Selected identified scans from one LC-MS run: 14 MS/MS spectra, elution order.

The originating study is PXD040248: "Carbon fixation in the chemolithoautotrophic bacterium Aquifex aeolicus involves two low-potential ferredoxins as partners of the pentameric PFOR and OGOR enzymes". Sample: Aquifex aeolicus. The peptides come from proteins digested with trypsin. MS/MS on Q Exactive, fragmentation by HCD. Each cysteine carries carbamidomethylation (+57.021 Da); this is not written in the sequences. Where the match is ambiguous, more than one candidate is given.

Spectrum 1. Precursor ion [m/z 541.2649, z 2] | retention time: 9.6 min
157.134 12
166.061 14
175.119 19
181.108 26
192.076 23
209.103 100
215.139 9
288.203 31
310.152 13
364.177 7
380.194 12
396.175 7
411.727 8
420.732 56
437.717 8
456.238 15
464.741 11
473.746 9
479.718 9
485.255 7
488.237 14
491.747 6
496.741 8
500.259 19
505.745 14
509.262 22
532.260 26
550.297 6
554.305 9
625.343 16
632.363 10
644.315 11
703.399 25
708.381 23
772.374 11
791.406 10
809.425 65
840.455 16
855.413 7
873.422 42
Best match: AHTM[Oxidation]AHEIR
Probability: 0.99
Next best: none found
Backbone bonds with an ion: 7 of 8; Protein: Malonyl CoA-acyl carrier protein transacylase (fabD, O67041); Neutral mass: 1080.515 Da
Peak annotations:
- y1, 175.119
- y2, 288.203
- y4, 554.305
- y5, 625.343
- y6, 772.374
- y7, 873.422
- y8^2+, 505.745
- b2, 209.103
- b3, 310.152
- y6-64, 708.381
- y7-64, 809.425
- y7-18, 855.413
- y8-64^2+, 473.746
- y8-18^2+, 496.741
- a2, 181.108
- p-64^2+, 509.262
- p-18^2+, 532.260
Looks chimeric with: LEHAVEKEK, charge 2, m/z 541.80; its peaks: b3 380.194, b5 550.297, y5 632.363, y6 703.399, y7 840.455

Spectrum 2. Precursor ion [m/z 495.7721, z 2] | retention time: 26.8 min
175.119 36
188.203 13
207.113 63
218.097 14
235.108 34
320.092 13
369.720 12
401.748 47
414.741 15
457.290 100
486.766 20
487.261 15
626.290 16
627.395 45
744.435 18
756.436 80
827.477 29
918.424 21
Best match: YAEGLPGKR
Probability: 0.99
Next best: none found
Backbone bonds with an ion: 5 of 8; Protein: Serine hydroxymethyltransferase (glyA, O66776); Neutral mass: 989.530 Da
Peak annotations:
- y1, 175.119
- y4, 457.290
- y6, 627.395
- y7, 756.436
- y8, 827.477
- b2, 235.108
- y7-18^2+, 369.720
- a2, 207.113
- p-18^2+, 486.766
- p-17^2+, 487.261

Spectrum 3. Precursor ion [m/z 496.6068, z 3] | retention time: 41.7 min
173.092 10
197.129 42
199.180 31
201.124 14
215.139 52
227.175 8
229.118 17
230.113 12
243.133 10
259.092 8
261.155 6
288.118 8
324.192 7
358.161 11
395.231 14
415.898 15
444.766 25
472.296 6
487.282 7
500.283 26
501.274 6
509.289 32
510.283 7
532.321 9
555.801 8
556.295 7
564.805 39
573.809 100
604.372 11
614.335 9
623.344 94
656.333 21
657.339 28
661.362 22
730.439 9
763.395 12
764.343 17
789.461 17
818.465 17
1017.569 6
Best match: EIVEEVKEQTRK
Probability: 0.99
Next best: none found
Backbone bonds with an ion: 7 of 11; Protein: Carbamoyl phosphate synthase large chain, C-terminal section (carB2, O67233); Neutral mass: 1486.799 Da
Peak annotations:
- y4, 532.321
- y5, 661.362
- y6, 789.461
- y6^2+, 395.231
- y7^2+, 444.766
- y8, 1017.569
- y8^2+, 509.289
- y9^2+, 573.809
- y10^2+, 623.344
- y10^3+, 415.898
- b2, 243.133
- y8-18^2+, 500.283
- y9-18^2+, 564.805
- y10-18^2+, 614.335
- b3-18, 324.192
- a2, 215.139
- internal-VE-28, 201.124
- internal-VE, 229.118
- internal-QT, 230.113
- internal-EE, 259.092
- internal-VEE, 358.161

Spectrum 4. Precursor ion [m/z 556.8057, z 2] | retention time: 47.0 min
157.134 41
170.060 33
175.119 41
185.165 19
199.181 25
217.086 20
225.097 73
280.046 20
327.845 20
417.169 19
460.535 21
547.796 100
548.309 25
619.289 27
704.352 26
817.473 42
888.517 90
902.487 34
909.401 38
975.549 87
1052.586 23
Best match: HSATISVLER
Probability: 0.90
Next best: none found
Backbone bonds with an ion: 4 of 9; Protein: UvrABC system protein B (uvrB, O67708); Neutral mass: 1111.597 Da
Peak annotations:
- y1, 175.119
- y7, 817.473
- y8, 888.517
- y9, 975.549
- b2, 225.097
- p-18^2+, 547.796

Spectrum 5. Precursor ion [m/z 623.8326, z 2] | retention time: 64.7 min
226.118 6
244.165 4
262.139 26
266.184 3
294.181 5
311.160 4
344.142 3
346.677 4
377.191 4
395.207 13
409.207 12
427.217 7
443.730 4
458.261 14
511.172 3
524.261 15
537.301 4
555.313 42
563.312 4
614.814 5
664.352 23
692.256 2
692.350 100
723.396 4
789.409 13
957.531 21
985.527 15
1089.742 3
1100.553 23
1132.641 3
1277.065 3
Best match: RGYFPAPPVDK
Probability: 0.99
Next best: none found
Backbone bonds with an ion: 8 of 10; Protein: Glutamine synthetase (glnA, O66514); Neutral mass: 1245.651 Da
Peak annotations:
- y2, 262.139
- y4, 458.261
- y5, 555.313
- y7, 723.396
- b3, 377.191
- b4, 524.261
- b5^2+, 311.160
- b6, 692.350
- b6^2+, 346.677
- b7, 789.409
- b7^2+, 395.207
- b8^2+, 443.730
- b9, 985.527
- b10, 1100.553
- y5-18, 537.301
- a6, 664.352
- a9, 957.531
- internal-PPV, 294.181
- internal-PPVD, 409.207

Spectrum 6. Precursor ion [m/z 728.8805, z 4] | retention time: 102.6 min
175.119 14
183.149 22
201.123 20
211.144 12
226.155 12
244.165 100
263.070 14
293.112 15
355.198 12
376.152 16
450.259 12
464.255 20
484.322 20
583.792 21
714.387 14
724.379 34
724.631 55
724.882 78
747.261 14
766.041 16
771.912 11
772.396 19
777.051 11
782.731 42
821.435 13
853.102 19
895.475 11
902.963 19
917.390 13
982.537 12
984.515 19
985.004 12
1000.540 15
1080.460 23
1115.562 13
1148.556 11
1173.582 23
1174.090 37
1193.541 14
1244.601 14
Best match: EVKPLPGSHYYVGIKEDGTQDILEPK
Probability: 0.90
Next best: none found
Backbone bonds with an ion: 10 of 25; Protein: Ribonucleoside-diphosphate reductase subunit alpha (nrdA, O66503); Neutral mass: 2911.493 Da
Peak annotations:
- y2, 244.165
- y9, 1000.540
- y10, 1115.562
- y11, 1244.601
- y14^2+, 771.912
- y15^2+, 821.435
- y16^2+, 902.963
- y17^2+, 984.515
- y21^2+, 1173.582
- y21^3+, 782.731
- y24^3+, 895.475
- y2-18, 226.155
- y3-18, 355.198
- y9-18, 982.537
- b9-18^2+, 464.255
- b21-18^2+, 1148.556
- a2, 201.123
- p-18^4+, 724.379
- p-17^4+, 724.631
- internal-PL-28, 183.149
- internal-PL, 211.144
- p-17^4+ isotope, 724.882
- y21^2+ isotope, 1174.090
Looks chimeric with: M[Oxidation]DLYEYEAYDK, charge 2, m/z 728.30; its peaks: b2 263.070, b3 376.152, y7 917.390, y8 1080.460, y9 1193.541

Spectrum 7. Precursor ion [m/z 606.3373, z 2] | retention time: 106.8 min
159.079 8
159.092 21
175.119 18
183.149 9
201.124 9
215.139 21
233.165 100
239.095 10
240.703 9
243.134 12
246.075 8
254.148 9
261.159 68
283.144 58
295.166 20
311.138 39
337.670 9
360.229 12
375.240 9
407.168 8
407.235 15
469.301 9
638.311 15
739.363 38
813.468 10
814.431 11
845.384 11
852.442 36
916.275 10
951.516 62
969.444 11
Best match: FIVITGYGDVK
Probability: 0.90
Next best: none found
Backbone bonds with an ion: 4 of 10; Protein: Transcriptional regulator (NtrC family) (ntrC3, O66596); Neutral mass: 1210.660 Da
Peak annotations:
- y6, 638.311
- y7, 739.363
- y8, 852.442
- y9, 951.516
- b2, 261.159
- b3, 360.229
- a2, 233.165
- internal-IT, 215.139

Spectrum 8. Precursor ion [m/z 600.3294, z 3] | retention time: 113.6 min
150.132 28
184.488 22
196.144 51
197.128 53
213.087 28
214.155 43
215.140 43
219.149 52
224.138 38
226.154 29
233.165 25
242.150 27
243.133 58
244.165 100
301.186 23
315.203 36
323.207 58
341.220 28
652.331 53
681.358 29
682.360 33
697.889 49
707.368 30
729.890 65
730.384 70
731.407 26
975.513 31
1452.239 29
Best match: QIVPPKDVDVFM[Oxidation]VAPK
Probability: 0.90
Next best: none found
Backbone bonds with an ion: 5 of 15; Protein: Ketol-acid reductoisomerase (NADP(+)) (ilvC, O67289); Neutral mass: 1797.966 Da
Peak annotations:
- y2, 244.165
- y3, 315.203
- y12^2+, 681.358
- y13^2+, 729.890
- b2, 242.150
- b3, 341.220
- y2-18, 226.154
- y13-64^2+, 697.889
- b2-18, 224.138
- b3-18, 323.207
- b9-17, 975.513
- a2, 214.155
- internal-PPKDVD, 652.331

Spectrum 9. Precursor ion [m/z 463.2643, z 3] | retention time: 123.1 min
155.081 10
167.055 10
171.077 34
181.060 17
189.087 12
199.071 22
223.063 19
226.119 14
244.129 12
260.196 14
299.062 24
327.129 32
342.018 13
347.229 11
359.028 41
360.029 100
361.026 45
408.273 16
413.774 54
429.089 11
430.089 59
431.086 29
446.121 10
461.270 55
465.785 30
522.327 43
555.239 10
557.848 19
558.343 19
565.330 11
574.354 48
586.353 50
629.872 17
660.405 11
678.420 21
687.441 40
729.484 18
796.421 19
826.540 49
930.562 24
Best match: ESGALDKLINSLK
Probability: 0.99
Next best: none found
Backbone bonds with an ion: 11 of 12; Protein: 1,3 propanediol dehydrogenase (dhaT, O67218); Neutral mass: 1386.771 Da
Peak annotations:
- y2, 260.196
- y3, 347.229
- y4, 461.270
- y5, 574.354
- y6, 687.441
- y7^2+, 408.273
- y8, 930.562
- y8^2+, 465.785
- y9^2+, 522.327
- y10^2+, 557.848
- y11^2+, 586.353
- y12^2+, 629.872
- b2-18, 199.071
- b4-18, 327.129
- b6-18, 555.239
- b8-18, 796.421
- a2, 189.087
- internal-DK, 244.129

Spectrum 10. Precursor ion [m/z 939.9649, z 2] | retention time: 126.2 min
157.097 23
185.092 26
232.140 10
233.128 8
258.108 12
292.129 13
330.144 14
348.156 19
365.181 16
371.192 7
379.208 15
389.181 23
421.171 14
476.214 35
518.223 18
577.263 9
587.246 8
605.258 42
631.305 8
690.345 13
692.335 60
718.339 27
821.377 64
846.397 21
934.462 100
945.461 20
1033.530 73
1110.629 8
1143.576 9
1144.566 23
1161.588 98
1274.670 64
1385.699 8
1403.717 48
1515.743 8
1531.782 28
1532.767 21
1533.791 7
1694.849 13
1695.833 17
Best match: SPYQEIQVIESPEFGR
Probability: 0.99
Next best: none found
Backbone bonds with an ion: 11 of 15; Protein: Polyamine aminopropyltransferase 1 (speE1, O66473); Neutral mass: 1877.915 Da
Peak annotations:
- y2, 232.140
- y3, 379.208
- y6, 692.335
- y7, 821.377
- y8, 934.462
- y9, 1033.530
- y10, 1161.588
- y11, 1274.670
- y12, 1403.717
- y13, 1531.782
- y14, 1694.849
- b2, 185.092
- b3, 348.156
- b4, 476.214
- b5, 605.258
- b6, 718.339
- b7, 846.397
- b8, 945.461
- y10-18, 1143.576
- y10-17, 1144.566
- y12-18, 1385.699
- b3-18, 330.144
- b5-18, 587.246
- a2, 157.097
- a5, 577.263
- a6, 690.345
- internal-QE, 258.108
- internal-YQ, 292.129
- internal-QEI, 371.192
- internal-PYQ, 389.181
- internal-YQE, 421.171
- internal-PYQE, 518.223
- internal-PYQEI, 631.305

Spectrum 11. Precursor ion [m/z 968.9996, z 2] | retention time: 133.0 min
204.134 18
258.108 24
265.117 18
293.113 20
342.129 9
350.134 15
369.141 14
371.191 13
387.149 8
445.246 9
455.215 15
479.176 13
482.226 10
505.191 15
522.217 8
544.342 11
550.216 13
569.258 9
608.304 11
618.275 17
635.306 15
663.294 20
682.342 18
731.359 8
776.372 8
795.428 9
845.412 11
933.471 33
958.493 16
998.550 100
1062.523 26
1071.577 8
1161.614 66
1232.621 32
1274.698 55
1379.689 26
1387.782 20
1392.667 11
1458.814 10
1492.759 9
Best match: YEGEAILYPDEINLIGK
Probability: 0.99
Next best: none found
Backbone bonds with an ion: 9 of 16; Protein: Phosphate import ATP-binding protein PstB (pstB, O67154); Neutral mass: 1935.985 Da
Peak annotations:
- y2, 204.134
- y5, 544.342
- y9, 998.550
- y10, 1161.614
- y11, 1274.698
- y12, 1387.782
- y13, 1458.814
- b2, 293.113
- b3, 350.134
- b4, 479.176
- b5, 550.216
- b6, 663.294
- a2, 265.117
- a5, 522.217
- a6, 635.306
- internal-GEA, 258.108
- internal-PDE, 342.129
- internal-GEAI, 371.191
- internal-EGEA, 387.149
- internal-PDEI, 455.215
- internal-YPDE, 505.191
- internal-PDEIN, 569.258
- internal-PDEINL, 682.342

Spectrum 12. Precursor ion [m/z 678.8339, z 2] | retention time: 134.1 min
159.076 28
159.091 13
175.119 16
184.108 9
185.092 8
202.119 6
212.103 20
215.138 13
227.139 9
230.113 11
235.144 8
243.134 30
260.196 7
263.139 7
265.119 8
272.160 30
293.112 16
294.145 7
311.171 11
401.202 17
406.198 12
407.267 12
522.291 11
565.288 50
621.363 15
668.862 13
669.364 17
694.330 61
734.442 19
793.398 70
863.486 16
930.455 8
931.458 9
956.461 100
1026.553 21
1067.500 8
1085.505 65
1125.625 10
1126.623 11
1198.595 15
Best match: SALEYVEGFWR
Probability: 0.99
Next best: none found
Backbone bonds with an ion: 7 of 10; Protein: CRISPR-associated helicase Cas3 (aq_371, O66694); Neutral mass: 1355.653 Da
Peak annotations:
- y1, 175.119
- y4, 565.288
- y5, 694.330
- y6, 793.398
- y7, 956.461
- y8, 1085.505
- y9, 1198.595
- b2, 159.076
- b3, 272.160
- b4, 401.202
- y8-18, 1067.500
- internal-LE-28, 215.138
- internal-YV-28, 235.144
- internal-LE, 243.134
- internal-YV, 263.139
- internal-EY-28, 265.119
- internal-EY, 293.112
- internal-LEY, 406.198
- W immonium, 159.091
Looks chimeric with: QTVYEIVDFLK, charge 2, m/z 677.87; its peaks: b2 230.113, y2 260.196, y3 407.267, y4 522.291, y5 621.363, y6 734.442, y7 863.486, y8 1026.553, y9 1125.625

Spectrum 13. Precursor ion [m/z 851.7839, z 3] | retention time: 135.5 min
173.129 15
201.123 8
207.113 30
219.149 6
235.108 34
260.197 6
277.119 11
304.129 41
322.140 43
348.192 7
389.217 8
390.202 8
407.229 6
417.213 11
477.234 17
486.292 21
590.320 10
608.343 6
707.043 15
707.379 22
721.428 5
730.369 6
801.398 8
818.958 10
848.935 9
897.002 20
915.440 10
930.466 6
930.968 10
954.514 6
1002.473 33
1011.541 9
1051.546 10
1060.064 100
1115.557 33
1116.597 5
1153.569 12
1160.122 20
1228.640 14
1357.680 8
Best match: YASLPNDGVGLAREEFIIANYIK
Probability: 0.90
Next best: none found
Backbone bonds with an ion: 10 of 22; Protein: Phosphoenolpyruvate synthase (ppsA, O67899); Neutral mass: 2552.330 Da
Peak annotations:
- y2, 260.197
- y5, 608.343
- y6, 721.428
- y14^2+, 818.958
- y16^2+, 897.002
- y17^2+, 954.514
- y18^2+, 1011.541
- y19^2+, 1060.064
- y20^2+, 1116.597
- y21^2+, 1160.122
- b2, 235.108
- b3, 322.140
- y19-17^2+, 1051.546
- b3-18, 304.129
- b4-18, 417.213
- a2, 207.113
- internal-SL-28, 173.129
- internal-SL, 201.123
- internal-EF, 277.119
- internal-EFI, 390.202

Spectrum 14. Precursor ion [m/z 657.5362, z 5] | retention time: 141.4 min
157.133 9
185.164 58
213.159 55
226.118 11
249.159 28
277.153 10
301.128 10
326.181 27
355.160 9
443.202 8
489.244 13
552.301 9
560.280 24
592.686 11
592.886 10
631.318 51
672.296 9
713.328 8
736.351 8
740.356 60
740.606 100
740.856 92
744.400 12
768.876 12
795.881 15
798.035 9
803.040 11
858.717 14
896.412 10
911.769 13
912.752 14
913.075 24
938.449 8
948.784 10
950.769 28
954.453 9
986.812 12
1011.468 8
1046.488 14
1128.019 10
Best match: IVIPQEIVHYSEWVHAMRDEIADLYEK
Probability: 0.90
Next best: none found
Backbone bonds with an ion: 10 of 26; Protein: HdrB1 (hdrB1, A0A193BL08); Neutral mass: 3282.645 Da
Peak annotations:
- y4, 552.301
- y13^2+, 795.881
- y15^2+, 938.449
- y17^2+, 1046.488
- y18^2+, 1128.019
- y19^3+, 798.035
- y22^3+, 911.769
- y23^3+, 954.453
- y24^3+, 986.812
- b2, 213.159
- a2, 185.164
- internal-PQE, 355.160
Looks chimeric with: YLEEHPEVFEYEEHKDKEDFAALISAAIAAYHGL, charge 6, m/z 656.65; its peaks: b2 277.153, y3 326.181, y4 489.244, y5 560.280, y6 631.318, b5 672.296, y7 744.400